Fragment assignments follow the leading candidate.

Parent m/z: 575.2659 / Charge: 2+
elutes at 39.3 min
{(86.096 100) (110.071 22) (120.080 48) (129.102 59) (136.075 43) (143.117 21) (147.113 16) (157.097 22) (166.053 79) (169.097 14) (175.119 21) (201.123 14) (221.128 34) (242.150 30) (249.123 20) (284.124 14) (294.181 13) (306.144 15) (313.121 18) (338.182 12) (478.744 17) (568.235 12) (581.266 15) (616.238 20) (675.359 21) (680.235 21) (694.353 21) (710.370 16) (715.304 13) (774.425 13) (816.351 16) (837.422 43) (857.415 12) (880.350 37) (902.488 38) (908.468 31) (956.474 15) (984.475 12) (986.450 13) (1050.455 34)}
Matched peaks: L/I immonium at 86.096 | H immonium at 110.071 | F immonium at 120.080 | a2 at 129.102 | b2 at 157.097 | y1 at 166.053 | int. LS at 201.123 | y2-CH4SO at 249.123 | y2 at 313.121 | int. SLH at 338.182 | y5-CH4SO at 616.238 | y5 at 680.235 | y7-CH4SO at 816.351 | y7 at 880.350 | b9 at 984.475 | y9-CH4SO at 986.450 | y9 at 1050.455
Best candidate: VGLSLHDDFM(ox) (0.99)
Modifications: oxidation on M10; Theoretical neutral mass: 1148.5172 Da; Error: +0.0 ppm; Backbone bonds with an ion: 6 of 9; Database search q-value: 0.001

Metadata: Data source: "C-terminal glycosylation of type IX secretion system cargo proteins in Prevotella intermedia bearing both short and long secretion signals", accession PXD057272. Origin (species): Prevotella intermedia ATCC 25611 = DSM 20706. Experimental condition: strain: ATCC 25611; medium: brain-heart infusion and tryptic soy broth with hemin, vitamin K and cysteine; time: 24 h growth. For digestion, trypsin was used. The measurements were made on Orbitrap Fusion Lumos.